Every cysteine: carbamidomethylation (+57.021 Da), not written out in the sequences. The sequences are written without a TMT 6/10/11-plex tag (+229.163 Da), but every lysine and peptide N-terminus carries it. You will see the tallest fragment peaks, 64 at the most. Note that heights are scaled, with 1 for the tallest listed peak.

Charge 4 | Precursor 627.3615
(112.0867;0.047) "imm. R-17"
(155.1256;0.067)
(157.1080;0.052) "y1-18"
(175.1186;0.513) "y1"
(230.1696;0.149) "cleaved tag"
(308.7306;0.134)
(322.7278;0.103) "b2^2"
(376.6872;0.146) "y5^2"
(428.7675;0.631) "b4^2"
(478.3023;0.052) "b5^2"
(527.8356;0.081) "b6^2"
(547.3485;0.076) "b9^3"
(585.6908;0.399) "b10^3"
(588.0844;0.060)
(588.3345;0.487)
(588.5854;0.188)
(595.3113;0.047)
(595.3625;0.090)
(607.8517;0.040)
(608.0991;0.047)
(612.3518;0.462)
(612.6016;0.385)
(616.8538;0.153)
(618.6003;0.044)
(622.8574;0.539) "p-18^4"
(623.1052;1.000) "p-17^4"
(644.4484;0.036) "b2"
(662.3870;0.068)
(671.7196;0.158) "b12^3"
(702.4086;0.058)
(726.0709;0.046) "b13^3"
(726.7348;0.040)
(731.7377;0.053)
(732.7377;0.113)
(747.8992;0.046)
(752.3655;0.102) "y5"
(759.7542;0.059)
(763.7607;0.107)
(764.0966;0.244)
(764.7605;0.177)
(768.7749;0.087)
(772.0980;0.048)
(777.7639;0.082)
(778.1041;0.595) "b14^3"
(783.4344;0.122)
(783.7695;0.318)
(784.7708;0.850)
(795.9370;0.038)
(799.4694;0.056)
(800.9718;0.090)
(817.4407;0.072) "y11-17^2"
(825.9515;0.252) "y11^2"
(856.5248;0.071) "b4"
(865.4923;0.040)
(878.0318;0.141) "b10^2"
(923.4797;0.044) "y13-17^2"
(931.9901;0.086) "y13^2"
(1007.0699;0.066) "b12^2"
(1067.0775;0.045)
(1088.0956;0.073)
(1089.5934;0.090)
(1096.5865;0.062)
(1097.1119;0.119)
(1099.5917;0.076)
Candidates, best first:
1) GKPDVVVKEDEEYRR (prob. 0.99)
Chemical formula: C102[13C]12H187N26[15N]3O33; Mass error: +0.4 ppm; Intensity explained: 50%; Backbone bonds with an ion: 9 of 14; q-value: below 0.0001; Order not fixed by the main ion series: G1-K2, P3-D4, V7-E9

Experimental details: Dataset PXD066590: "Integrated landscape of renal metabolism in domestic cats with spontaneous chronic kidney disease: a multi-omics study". The sample is from Felis catus. Experimental condition: material: kidney cortex. Digested with trypsin. What were the spectra measured on? Orbitrap Fusion Lumos.